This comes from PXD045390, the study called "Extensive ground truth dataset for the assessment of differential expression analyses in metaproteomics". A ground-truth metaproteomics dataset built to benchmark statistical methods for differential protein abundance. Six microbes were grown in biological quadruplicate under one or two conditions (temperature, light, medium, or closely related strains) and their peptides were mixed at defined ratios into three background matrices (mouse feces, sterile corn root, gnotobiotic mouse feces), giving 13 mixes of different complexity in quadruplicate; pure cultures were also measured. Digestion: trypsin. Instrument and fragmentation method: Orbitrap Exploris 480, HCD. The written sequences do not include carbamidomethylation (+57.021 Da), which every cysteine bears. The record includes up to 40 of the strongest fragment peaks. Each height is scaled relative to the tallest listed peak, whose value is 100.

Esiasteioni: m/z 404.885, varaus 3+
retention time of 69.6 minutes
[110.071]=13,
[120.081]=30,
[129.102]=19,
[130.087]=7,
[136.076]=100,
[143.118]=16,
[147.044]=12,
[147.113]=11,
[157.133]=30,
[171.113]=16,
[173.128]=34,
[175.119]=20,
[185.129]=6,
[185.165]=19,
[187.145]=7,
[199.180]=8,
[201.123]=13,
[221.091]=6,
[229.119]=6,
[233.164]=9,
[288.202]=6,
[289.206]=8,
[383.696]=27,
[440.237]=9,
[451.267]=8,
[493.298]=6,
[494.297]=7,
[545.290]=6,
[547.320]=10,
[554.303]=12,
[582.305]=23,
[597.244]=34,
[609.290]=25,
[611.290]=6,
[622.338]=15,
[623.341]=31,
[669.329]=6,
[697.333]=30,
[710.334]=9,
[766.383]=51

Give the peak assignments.
175.119: y1, 554.303: y4, 669.329: y5, 766.383: y6, 383.696: y6²⁺, 440.237: y7²⁺, 221.091: b2, 110.071: imm. H, 136.076: imm. Y

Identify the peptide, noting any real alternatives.
YGILPDHLER
How sure: confident, 99%

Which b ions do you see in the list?
b2.

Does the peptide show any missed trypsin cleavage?
Missed cleavages: none.

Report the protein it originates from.
Transmembrane AMP-binding acyltransferase family protein (RL1108, Q1MKA1, Rhizobium johnstonii), residues 125 to 134 (not unique: other genes encoding it, 19).